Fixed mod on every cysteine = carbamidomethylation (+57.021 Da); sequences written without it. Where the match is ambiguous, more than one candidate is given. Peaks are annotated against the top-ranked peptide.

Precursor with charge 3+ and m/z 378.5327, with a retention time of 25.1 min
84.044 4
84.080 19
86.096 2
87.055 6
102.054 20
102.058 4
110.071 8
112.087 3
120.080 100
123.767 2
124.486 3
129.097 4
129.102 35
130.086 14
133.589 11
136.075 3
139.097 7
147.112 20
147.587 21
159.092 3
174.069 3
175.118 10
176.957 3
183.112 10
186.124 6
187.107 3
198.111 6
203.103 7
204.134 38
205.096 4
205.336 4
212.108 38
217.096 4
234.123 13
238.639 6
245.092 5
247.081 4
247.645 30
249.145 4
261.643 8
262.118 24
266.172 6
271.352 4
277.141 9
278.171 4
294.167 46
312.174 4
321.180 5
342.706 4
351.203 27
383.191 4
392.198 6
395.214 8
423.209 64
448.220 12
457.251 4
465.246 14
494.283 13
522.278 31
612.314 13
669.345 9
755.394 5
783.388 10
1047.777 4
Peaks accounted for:
84.044  imm(E-H2O)
84.080  imm(K-NH3)
87.055  imm(N)
102.054  imm(E)
110.071  imm(H)
112.087  imm(R-NH3)
120.080  imm(F)
129.102  y1-H2O
130.086  y1-NH3
147.112  y1
147.587  b2²⁺
186.124  y2-H2O
187.107  y2-NH3
203.103  b3-H2O²⁺
204.134  y2
205.096  FG internal
212.108  b3²⁺
234.123  FN-CO internal
261.643  b4²⁺
262.118  FN internal
266.172  a2
277.141  b2-NH3
294.167  b2
351.203  y3
383.191  b6-H2O²⁺
392.198  b6²⁺
395.214  a3
423.209  b3
448.220  y4-NH3
465.246  y4
494.283  a4
522.278  b4
612.314  y5
669.345  b5
755.394  a6
783.388  b6
Potential peptides:
  RHEVFNFGK, 99%
Modified residues: none
Calculated monoisotopic mass: 1132.5778 Da
Error: -1.3 ppm
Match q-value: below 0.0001
Precursor neutral mass: 1132.576 Da
Stretches of unproven order: R1-H2

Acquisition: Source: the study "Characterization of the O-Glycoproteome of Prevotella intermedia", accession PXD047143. The material is from Prevotella intermedia ATCC 25611 = DSM 20706. The sample: strain: ATCC 25611. Digest: trypsin. MS/MS acquired on Orbitrap Fusion Lumos.